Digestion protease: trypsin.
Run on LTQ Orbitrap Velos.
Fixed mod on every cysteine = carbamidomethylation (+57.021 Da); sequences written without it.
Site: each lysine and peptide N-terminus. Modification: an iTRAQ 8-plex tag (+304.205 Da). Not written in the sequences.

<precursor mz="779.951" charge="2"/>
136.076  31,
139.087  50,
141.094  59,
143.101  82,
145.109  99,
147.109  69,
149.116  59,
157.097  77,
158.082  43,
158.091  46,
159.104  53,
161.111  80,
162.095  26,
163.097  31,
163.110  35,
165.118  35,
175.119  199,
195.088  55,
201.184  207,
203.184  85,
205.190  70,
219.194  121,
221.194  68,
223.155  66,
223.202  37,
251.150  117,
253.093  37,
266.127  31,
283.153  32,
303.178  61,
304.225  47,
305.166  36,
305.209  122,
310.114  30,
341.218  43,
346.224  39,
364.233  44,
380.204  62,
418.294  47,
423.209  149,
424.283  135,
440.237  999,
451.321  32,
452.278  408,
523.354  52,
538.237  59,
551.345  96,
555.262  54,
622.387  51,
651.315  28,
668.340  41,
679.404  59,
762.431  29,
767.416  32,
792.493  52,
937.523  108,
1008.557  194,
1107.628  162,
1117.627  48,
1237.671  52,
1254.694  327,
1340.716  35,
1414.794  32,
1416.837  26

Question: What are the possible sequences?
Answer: FVAGLVLDHGAR
Assignment confidence: confident, 99%
Alternatives: none

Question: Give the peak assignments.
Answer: y1 +R = 175.119 | y3 +GA = 303.178 | y4 +H = 440.237 | y5 +D = 555.262 | y7 +VL = 767.416 | y9 +GL = 937.523 | y10 +A = 1008.557 | y11 +V = 1107.628 | b1 +F = 452.278 | b2 +V = 551.345 | b3 +A = 622.387 | b4 +G = 679.404 | b5 +L = 792.493 | y1-NH3 = 158.091 | y4-NH3 = 423.209 | y5-NH3 = 538.237 | y6-NH3 = 651.315 | a1 = 424.283 | a2 = 523.354 | int HG = 195.088 | int DH = 253.093 | int HGA = 266.127 | int DHG = 310.114 | int VAGL = 341.218

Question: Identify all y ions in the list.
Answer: y1, y3, y4, y5, y7, y9, y10 and y11.